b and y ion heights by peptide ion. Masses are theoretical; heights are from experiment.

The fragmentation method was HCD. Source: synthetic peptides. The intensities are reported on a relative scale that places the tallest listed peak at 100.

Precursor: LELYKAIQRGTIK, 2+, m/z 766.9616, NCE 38
147.113 15 y1
243.134 100 b2
260.197 9 y2
356.218 22 b3
418.266 3 y4
507.825 8 y9(2+)
574.367 2 y5
589.356 10 y10(2+)
645.898 6 y11(2+)
702.426 11 y6
710.420 4 y12(2+)
718.413 6 b6
815.510 16 y7
886.547 65 y8
1014.642 38 y9
1177.705 26 y10
1290.789 7 y11

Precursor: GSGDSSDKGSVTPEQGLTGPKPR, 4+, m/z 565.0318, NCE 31
145.061 13 b2
249.163 1 y4(2+)
272.172 7 y2
277.674 2 y5(2+)
317.109 4 b4
328.198 4 y6(2+)
384.740 2 y7(2+)
393.888 42 y11(3+)
404.141 2 b5
413.251 6 y8(2+)
427.570 6 y12(3+)
477.280 14 y9(2+)
497.319 6 y4
539.736 3 b12(2+)
541.801 12 y10(2+)
551.309 2 y16(3+)
554.341 13 y5
590.328 100 y11(2+)
618.662 4 y18(3+)
640.852 21 y12(2+)
647.673 12 y19(3+)
655.389 18 y6
686.015 6 y20(3+)
705.022 24 y21(3+)
733.902 3 y14(2+)
734.295 2 b8
762.412 7 y15(2+)
768.473 5 y7
825.494 17 y8
878.349 10 b10
953.553 11 y9
977.417 9 b11
1078.465 3 b12
1082.595 4 y10
1179.648 3 y11

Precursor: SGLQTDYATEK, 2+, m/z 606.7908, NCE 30
145.061 5 b2
147.113 15 y1
258.145 31 b3
276.155 8 y2
377.203 19 y3
386.203 6 b4
448.240 17 y4
478.222 6 y8(2+)
534.764 2 y9(2+)
611.304 27 y5
726.330 28 y6
827.378 100 y7
937.426 19 b9
955.437 47 y8
1068.521 3 y9

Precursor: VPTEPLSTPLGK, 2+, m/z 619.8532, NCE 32
147.113 6 y1
197.128 19 b2
204.134 22 y2
298.176 10 b3
317.218 3 y3
406.747 17 y8(2+)
414.271 65 y4
427.219 18 b4
515.319 8 y5
570.319 87 y11(2+)
602.351 18 y6
637.356 2 b6
715.435 6 y7
724.388 1 b7
812.488 100 y8
825.435 3 b8
941.530 18 y9
1035.572 1 b10
1042.578 32 y10
1139.631 7 y11

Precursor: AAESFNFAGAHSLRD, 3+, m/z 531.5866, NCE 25
134.045 7 y1
143.081 47 b2
272.124 10 b3
290.146 2 y2
314.164 2 y5(2+)
359.156 5 b4
378.193 8 y7(2+)
413.712 13 y8(2+)
487.246 19 y9(2+)
490.262 8 y4
544.268 34 y10(2+)
617.802 46 y11(2+)
627.321 6 y5
652.307 5 b13(2+)
661.318 100 y12(2+)
698.358 2 y6
725.839 98 y13(2+)
755.379 14 y7
761.358 15 y14(2+)
826.417 9 y8
973.485 3 y9

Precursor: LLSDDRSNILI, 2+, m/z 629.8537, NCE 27
132.102 8 y1
227.175 24 b2
245.186 31 y2
314.207 2 b3
451.222 23 b8(2+)
507.764 36 b9(2+)
564.306 11 b10(2+)
700.362 1 b6
715.446 1 y6
830.473 4 y7
901.437 48 b8
945.500 5 y8
1014.521 100 b9
1032.532 64 y9
1127.605 17 b10
1145.616 6 y10

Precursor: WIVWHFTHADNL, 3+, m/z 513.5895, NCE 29
132.102 100 y1
246.145 14 y2
300.171 40 b2
361.172 3 y3
361.692 4 b5(2+)
399.239 14 b3
432.209 5 y4
477.725 30 y8(2+)
554.280 22 b8(2+)
569.268 7 y5
570.765 22 y9(2+)
589.798 5 b9(2+)
620.299 51 y10(2+)
647.312 26 b10(2+)
670.315 5 y6
676.841 34 y11(2+)
704.333 40 b11(2+)
722.377 57 b5
817.384 21 y7
954.443 24 y8
1140.522 7 y9

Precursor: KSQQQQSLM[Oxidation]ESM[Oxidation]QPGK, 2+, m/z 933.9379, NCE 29
147.113 5 y1
204.134 6 y2
301.187 100 y3
344.193 5 b3
429.246 6 y4
472.251 5 b4
576.281 5 y5
600.310 6 b5
663.313 8 y6
728.369 10 b6
792.356 6 y7
815.401 3 b7
826.374 3 y14(2+)
928.485 11 b8
939.391 8 y8
1052.475 5 y9
1075.520 15 b9
1139.507 13 y10
1204.563 8 b10
1267.566 3 y11
1291.595 5 b11
1395.624 3 y12
1523.683 3 y13
1566.689 23 b13
1738.773 3 y15

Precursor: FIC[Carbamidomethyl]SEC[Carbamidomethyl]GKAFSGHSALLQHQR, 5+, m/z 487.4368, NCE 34
175.119 36 y1
220.622 21 y3(2+)
261.160 25 b2
284.651 4 y4(2+)
303.178 49 y2
341.193 8 y5(2+)
363.869 10 y9(3+)
382.876 3 y10(3+)
397.735 11 y6(2+)
411.886 4 y11(3+)
421.190 4 b3
433.254 7 y7(2+)
440.236 100 y3
460.909 7 y12(3+)
476.770 31 y8(2+)
484.588 3 y13(3+)
508.222 3 b4
527.287 5 y14(3+)
545.299 22 y9(2+)
546.294 7 y15(3+)
568.295 93 y4
573.810 15 y10(2+)
599.637 22 y16(3+)
617.326 32 y11(2+)
642.651 6 y17(3+)
671.662 22 y18(3+)
681.379 78 y5
725.006 9 y19(3+)
726.379 35 y13(2+)
790.426 6 y14(2+)
794.463 49 y6
818.937 15 y15(2+)
865.500 40 y7
898.952 8 y16(2+)
952.532 61 y8
1146.613 2 y10
1233.645 3 y11

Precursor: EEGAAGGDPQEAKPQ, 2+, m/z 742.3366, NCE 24
147.076 5 y1
244.129 100 y2
259.092 10 b2
316.114 11 b3
372.224 35 y3
387.151 19 b4
399.211 5 y7(2+)
443.261 19 y4
458.188 22 b5
513.746 2 y10(2+)
515.210 6 b6
549.265 16 y11(2+)
572.231 2 b7
572.304 11 y5
584.783 4 y12(2+)
613.294 20 y13(2+)
677.815 2 y14(2+)
687.258 24 b8
700.362 2 y6
797.415 82 y7
912.442 11 y8
969.464 20 y9
1026.485 80 y10
1041.412 8 b11
1097.522 46 y11
1112.449 18 b12
1168.559 5 y12
1225.581 15 y13
1240.544 27 b13